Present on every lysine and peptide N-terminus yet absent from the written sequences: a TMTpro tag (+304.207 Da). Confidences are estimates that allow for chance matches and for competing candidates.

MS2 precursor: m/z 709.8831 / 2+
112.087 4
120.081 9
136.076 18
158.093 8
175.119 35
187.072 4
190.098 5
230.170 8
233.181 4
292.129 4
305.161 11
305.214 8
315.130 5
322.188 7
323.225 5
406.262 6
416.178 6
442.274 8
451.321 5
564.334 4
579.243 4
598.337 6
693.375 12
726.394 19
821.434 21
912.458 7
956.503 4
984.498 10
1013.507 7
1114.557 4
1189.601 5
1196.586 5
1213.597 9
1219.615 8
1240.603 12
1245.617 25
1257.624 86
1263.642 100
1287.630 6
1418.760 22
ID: TTGEQYIFR, 0.99
Mods: only the fixed ones | Mass error: -0.7 ppm | Backbone bonds with an ion: 8 of 8 | Species: Homo sapiens | Order not shown by the fragments: none
Annotated peaks:
112.087 imm R-NH3
120.081 imm F
136.076 imm Y
158.093 y1-NH3
175.119 y1
305.161 y2-NH3
305.214 whole tag
315.130 int. GEQ
322.188 y2
406.262 b1
416.178 int. TGEQ
564.334 b3
598.337 y4
693.375 b4
726.394 y5
821.434 b5
912.458 y7
956.503 a6
984.498 b6
1013.507 y8
1418.760 p

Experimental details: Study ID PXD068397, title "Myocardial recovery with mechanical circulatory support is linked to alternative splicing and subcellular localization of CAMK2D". Sample source (organism): Homo sapiens. The enzyme used for digestion was trypsin. Instrument | Q Exactive HF-X. These are deconvoluted peaks, so an ion of higher charge, the precursor included, can appear at its 1+ m/z.